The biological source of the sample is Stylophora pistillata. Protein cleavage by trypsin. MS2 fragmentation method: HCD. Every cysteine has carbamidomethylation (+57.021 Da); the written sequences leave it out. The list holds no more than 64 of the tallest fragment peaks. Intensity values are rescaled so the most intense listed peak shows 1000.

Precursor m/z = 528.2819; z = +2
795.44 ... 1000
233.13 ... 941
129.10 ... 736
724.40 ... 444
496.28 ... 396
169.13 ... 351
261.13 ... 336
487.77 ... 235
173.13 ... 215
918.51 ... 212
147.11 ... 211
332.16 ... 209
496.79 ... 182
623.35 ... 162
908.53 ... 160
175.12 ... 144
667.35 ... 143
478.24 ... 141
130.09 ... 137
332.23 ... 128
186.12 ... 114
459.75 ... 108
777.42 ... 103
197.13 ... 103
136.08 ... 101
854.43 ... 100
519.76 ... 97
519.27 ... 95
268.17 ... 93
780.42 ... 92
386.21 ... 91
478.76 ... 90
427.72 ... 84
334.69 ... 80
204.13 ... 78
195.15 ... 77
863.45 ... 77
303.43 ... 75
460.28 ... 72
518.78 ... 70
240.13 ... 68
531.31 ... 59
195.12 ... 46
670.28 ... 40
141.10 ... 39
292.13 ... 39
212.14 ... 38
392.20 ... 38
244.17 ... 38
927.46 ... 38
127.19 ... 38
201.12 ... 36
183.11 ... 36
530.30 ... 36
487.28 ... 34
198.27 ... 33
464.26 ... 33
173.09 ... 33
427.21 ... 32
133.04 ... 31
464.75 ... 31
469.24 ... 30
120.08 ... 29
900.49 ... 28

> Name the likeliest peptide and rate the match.
M(+15.99)LATYQGKK 98%

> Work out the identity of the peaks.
[(147.11, "y1"), (332.23, "y3"), (623.35, "y5"), (724.40, "y6"), (795.44, "y7"), (908.53, "y8"), (261.13, "b2"), (332.16, "b3"), (129.10, "y1-H2O"), (130.09, "y1-NH3"), (777.42, "y7-H2O"), (197.13, "b2-CH4SO"), (268.17, "b3-CH4SO"), (233.13, "a2"), (496.28, "p-CH4SO++"), (519.27, "p-H2O++"), (519.76, "p-NH3++"), (173.09, "int AT"), (186.12, "int GK"), (292.13, "int YQ"), (136.08, "imm. Y")]